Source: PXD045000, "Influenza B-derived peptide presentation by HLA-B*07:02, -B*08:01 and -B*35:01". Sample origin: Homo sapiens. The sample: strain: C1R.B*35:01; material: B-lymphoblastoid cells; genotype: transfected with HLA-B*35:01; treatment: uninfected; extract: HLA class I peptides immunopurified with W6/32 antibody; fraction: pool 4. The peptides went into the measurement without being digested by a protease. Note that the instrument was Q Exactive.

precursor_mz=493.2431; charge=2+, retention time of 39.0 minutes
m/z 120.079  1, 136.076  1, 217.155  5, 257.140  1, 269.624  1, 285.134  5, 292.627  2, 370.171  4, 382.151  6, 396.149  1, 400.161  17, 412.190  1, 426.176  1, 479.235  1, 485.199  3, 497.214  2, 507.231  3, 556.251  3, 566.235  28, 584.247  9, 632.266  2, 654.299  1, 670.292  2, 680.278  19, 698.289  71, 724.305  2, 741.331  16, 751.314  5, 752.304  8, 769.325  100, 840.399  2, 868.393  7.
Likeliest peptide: HFDPSNAVV 0.99
PTMs: none | Chemical formula: C44H64N12O14 | Calculated monoisotopic mass: 984.4665 Da | Precursor mass error: +5.2 ppm | Cleavages seen: 7 of 8 | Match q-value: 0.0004 | Protein: Trafficking protein particle complex subunit 10 (TRAPPC10, P48553) | Species: Homo sapiens | Precursor neutral mass: 984.472 Da
Assigned peaks: {"Imm-F": 120.079, "y2": 217.155, "a2": 257.140, "b2": 285.134, "b5²⁺": 292.627, "PSNA internal": 370.171, "b3-H2O": 382.151, "b3": 400.161, "b4": 497.214, "a5": 556.251, "b5-H2O": 566.235, "b5": 584.247, "a6": 670.292, "b6-H2O": 680.278, "b6": 698.289, "a7": 741.331, "b7-H2O": 751.314, "b7-NH3": 752.304, "b7": 769.325, "a8": 840.399, "b8": 868.393}